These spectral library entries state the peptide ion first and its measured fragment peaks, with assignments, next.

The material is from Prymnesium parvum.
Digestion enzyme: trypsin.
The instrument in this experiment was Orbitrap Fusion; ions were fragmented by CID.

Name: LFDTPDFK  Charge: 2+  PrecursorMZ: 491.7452
175.179 = 0.01
201.159 = 0.01
213.222 = 0.01
227.239 = 0.01
233.216 = 0.39
255.242 = 0.01
261.170 = 0.30 = b2
271.209 = 0.01
276.162 = 0.01
294.192 = 0.14 = y2
327.928 = 0.01
363.704 = 0.01
368.341 = 0.01
376.180 = 0.08 = b3
420.170 = 0.02
435.111 = 0.01
458.696 = 0.06
469.643 = 0.01
473.209 = 0.01
473.829 = 0.01
477.250 = 0.07 = b4
482.191 = 0.02
482.735 = 0.21 = precursor-18^2
485.228 = 0.01
485.681 = 0.02
506.271 = 0.08 = y4
524.269 = 0.01
541.381 = 0.02
607.371 = 0.12
614.363 = 0.03
622.317 = 0.01
630.814 = 0.04
638.874 = 0.03
671.322 = 0.02 = b6-18
687.408 = 0.01
689.315 = 0.10 = b6
704.391 = 0.04
706.366 = 0.01
722.338 = 1.00 = y6
727.471 = 0.03
781.393 = 0.02
869.415 = 0.08 = y7
Chance of being right: 0.99

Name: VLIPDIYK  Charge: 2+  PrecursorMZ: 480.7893
157.202 = 0.01
185.166 = 0.39 = a2
185.625 = 0.01
186.180 = 0.03
187.128 = 0.01
212.559 = 0.02
213.164 = 0.78 = b2
213.638 = 0.02
214.251 = 0.08
215.198 = 0.02
281.229 = 0.11
299.148 = 0.01
310.191 = 0.02
326.230 = 0.42
327.276 = 0.06
374.780 = 0.07
375.259 = 0.03
389.335 = 0.01
423.288 = 0.03 = b4
424.304 = 0.01
462.782 = 0.14
463.323 = 0.05
469.360 = 0.01
471.960 = 0.08
474.792 = 0.01
539.362 = 0.01
590.670 = 0.01
634.627 = 0.01
635.334 = 0.93 = y5
636.302 = 0.33
636.972 = 0.01
649.398 = 0.02
744.519 = 0.01
745.459 = 0.02
746.503 = 0.05
747.627 = 0.01
747.956 = 0.01
748.463 = 1.00
749.447 = 0.47
750.136 = 0.02
777.443 = 0.06
814.416 = 0.01
815.481 = 0.02
861.519 = 0.04 = y7
862.487 = 0.03
Chance of being right: 0.99